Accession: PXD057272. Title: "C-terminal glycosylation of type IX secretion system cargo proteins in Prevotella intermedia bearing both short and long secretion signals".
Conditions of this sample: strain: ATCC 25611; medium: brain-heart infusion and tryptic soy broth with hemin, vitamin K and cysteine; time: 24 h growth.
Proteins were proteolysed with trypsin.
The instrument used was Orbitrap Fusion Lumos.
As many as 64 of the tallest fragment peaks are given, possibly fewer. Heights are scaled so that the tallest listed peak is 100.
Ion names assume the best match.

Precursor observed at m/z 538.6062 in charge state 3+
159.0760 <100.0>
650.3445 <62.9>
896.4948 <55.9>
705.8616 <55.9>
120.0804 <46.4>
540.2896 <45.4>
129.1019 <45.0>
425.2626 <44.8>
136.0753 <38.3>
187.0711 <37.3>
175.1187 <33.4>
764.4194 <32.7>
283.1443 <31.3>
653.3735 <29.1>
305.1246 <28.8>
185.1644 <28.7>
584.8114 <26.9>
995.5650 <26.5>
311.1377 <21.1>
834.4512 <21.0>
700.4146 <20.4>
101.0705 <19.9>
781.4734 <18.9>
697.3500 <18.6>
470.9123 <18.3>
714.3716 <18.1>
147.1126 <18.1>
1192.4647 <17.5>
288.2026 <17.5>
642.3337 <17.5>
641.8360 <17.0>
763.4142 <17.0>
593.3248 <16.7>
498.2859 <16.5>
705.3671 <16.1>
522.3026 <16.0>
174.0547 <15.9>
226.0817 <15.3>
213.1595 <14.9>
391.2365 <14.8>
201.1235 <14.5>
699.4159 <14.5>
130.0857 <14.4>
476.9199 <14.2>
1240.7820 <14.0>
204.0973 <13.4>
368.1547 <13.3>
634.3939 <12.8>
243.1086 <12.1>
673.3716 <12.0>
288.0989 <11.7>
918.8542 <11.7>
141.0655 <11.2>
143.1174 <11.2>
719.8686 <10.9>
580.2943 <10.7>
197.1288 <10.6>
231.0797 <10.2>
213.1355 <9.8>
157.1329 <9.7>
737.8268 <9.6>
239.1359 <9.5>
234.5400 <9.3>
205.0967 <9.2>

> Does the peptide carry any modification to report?
Yes, specifically oxidation to kynurenine on W5.

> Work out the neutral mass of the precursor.
1612.797 Da. Working: subtract the proton mass 1.00728 from the m/z, then multiply by 3.

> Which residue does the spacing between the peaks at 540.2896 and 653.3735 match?
That is a gap of 113.0839, so it matches leucine or isoleucine (L/I) (residue mass 113.0841).

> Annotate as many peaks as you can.
175.1187 = y1 +R, 288.2026 = y2 +L, 425.2626 = y3 +H, 213.1355 = y3 2+, 540.2896 = y4 +D, 653.3735 = y5 +I, 781.4734 = y6 +K, 391.2365 = y6 2+, 896.4948 = y7 +D, 995.5650 = y8 +V, 498.2859 = y8 2+, 593.3248 = y9 2+ +W(kyn), 650.3445 = y10 2+ +N, 714.3716 = y11 2+ +Q, 187.0711 = b2 +DA, 584.8114 = y9-NH3 2+, 641.8360 = y10-NH3 2+, 705.3671 = y11-H2O 2+, 705.8616 = y11-NH3 2+, 159.0760 = a2, 243.1086 = internal QN, 305.1246 = internal NW(kyn), 101.0705 = Q immonium, 642.3337 = y10-NH3 2+ isotope

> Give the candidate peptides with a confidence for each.
- DAQNW(kyn)VDKIDHLR [90%]

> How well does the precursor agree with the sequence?
Expected m/z 538.6059; deviation +0.6 ppm.

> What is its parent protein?
DUF4252 domain-containing protein (CLI71_01870, A0A2A6EHS8), residues 56 to 68 (shared; other genes: 4).

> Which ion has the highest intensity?
m/z 159.0760 is due to a2, that is, the first 2 residues (DA), charge 1+, minus CO.